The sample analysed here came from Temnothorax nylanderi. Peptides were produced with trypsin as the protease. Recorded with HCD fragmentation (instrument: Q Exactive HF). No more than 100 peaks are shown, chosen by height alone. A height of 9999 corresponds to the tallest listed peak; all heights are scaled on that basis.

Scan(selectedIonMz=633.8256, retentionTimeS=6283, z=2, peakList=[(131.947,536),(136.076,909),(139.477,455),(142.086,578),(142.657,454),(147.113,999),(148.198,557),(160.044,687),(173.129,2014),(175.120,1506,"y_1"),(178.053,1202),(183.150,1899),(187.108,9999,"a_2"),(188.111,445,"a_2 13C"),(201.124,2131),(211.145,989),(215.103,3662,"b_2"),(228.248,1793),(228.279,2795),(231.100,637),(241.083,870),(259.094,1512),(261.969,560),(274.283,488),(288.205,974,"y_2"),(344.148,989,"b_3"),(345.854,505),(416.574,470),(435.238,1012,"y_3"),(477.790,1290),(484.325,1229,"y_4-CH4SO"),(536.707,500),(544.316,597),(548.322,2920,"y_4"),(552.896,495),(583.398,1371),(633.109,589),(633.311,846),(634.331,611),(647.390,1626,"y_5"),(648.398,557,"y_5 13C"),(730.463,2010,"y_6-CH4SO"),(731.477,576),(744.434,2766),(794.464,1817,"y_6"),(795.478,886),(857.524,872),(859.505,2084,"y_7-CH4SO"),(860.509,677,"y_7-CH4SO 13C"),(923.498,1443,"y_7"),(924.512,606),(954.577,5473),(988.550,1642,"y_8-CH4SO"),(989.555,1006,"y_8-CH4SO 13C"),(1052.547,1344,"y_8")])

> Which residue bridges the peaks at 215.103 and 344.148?
The gap equals 129.045 and corresponds to glutamate (E), which has a residue mass of 129.043.

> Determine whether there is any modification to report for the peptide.
Yes. Present: oxidation on M8.

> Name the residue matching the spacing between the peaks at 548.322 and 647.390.
The gap is 99.068, which matches valine (V), residue mass 99.068.

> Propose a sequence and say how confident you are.
DVEEFVLM[+15.9949]LR (99%)

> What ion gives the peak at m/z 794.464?
Peak m/z 794.464 -> y_6: the last 6 residues (FVLMLR), charge 1+.

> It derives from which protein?
Apolipophorins (LOC112453878, A0A6J1PMU0, Temnothorax curvispinosus), residues 2635 to 2644; the same sequence is also encoded elsewhere (other genes: 1).

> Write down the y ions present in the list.
y1, y2, y3, y4, y5, y6, y7 and y8.